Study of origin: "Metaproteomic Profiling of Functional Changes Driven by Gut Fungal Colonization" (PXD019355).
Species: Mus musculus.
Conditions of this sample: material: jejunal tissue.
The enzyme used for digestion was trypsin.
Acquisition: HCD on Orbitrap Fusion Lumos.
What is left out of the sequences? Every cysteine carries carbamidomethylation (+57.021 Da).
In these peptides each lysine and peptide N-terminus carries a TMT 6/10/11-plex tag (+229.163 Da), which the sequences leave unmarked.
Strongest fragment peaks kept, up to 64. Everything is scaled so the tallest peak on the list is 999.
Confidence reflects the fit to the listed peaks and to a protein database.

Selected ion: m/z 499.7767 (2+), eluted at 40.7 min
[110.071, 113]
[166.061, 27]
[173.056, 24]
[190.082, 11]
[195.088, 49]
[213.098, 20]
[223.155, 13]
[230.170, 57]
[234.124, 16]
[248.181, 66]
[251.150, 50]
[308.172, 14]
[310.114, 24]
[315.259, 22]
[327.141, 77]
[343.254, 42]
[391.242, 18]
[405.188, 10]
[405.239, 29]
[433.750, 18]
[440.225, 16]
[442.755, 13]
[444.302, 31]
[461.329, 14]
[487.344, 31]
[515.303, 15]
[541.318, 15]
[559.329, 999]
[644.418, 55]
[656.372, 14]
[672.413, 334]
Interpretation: LTDIHGN [confident, 99%]
PTMs: only the fixed ones | Chemical formula: C40[13C]4H72N11[15N]O14 | Precursor error: -0.7 ppm | Matched intensity: 89% | Bond coverage: 6 of 6 | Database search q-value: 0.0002 | Organism: Mus musculus | Specificity: one end was not made by the enzyme | Residues the ladder does not order: none
Matched peaks: 110.071 -> Imm-H | 173.056 -> y2-NH3 | 190.082 -> y2 | 195.088 -> int(HG) | 223.155 -> int(IH-CO) | 230.170 -> tag ion | 251.150 -> int(IH) | 308.172 -> int(IHG) | 310.114 -> y3-NH3 | 315.259 -> a1 | 327.141 -> y3 | 343.254 -> b1 | 405.239 -> b5 2+ | 433.750 -> b6 2+ | 440.225 -> y4 | 444.302 -> b2 | 541.318 -> b3-H2O | 559.329 -> b3 | 644.418 -> a4 | 672.413 -> b4